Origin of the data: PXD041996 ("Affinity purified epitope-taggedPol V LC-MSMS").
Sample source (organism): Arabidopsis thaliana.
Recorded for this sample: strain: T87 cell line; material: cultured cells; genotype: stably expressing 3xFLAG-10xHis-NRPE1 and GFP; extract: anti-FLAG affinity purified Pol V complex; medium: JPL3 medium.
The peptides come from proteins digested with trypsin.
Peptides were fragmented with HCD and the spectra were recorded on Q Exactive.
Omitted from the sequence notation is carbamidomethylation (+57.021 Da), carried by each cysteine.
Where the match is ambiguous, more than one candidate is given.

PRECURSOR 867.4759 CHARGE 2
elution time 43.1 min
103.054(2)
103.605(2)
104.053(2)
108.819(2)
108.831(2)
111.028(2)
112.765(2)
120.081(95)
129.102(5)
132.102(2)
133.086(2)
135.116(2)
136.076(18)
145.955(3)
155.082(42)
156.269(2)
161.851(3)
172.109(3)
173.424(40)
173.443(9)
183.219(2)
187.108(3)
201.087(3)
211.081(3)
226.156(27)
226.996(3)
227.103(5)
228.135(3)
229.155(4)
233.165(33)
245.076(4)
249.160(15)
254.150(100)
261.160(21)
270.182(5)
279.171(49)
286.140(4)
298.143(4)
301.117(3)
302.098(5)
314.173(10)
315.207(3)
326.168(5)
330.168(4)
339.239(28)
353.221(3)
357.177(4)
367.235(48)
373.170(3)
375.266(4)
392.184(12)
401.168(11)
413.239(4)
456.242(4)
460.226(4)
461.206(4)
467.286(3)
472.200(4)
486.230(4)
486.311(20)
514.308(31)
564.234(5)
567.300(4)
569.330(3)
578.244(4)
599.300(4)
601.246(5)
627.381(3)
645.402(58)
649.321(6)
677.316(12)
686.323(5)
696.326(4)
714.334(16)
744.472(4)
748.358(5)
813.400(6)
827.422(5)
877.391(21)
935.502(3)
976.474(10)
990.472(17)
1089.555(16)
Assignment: YIDEGVAELVPGVLFI
Conf.: 99%
Calculated mass: 1732.9287 Da; Mass error: +4.9 ppm; Matched intensity: 61%; Protein: RuvB-like protein 1 (RIN1, Q9FMR9); Protein positions: 289-304; Taxon: Arabidopsis thaliana
Peak annotations: 254.15 = VPG internal, 120.08 = F immonium, 645.40 = y6, 279.17 = y2, 367.24 = LVPG internal, 514.31 = PGVLF internal, 877.39 = b8, 261.16 = y2-H2O, 136.08 = Y immonium, 990.47 = b9, 1089.56 = b10, 249.16 = a2, 677.32 = b6, 392.18 = b3, 401.17 = DEGV internal, 314.17 = AEL internal, 649.32 = a6, 748.36 = b7, 302.10 = DEG internal, 270.18 = GVL internal, 286.14 = EGV internal, 413.24 = VAEL internal, 744.47 = y7, 578.24 = b5, 357.18 = EGVA internal, 228.14 = GVA internal, 353.22 = VPGV internal, 132.10 = y1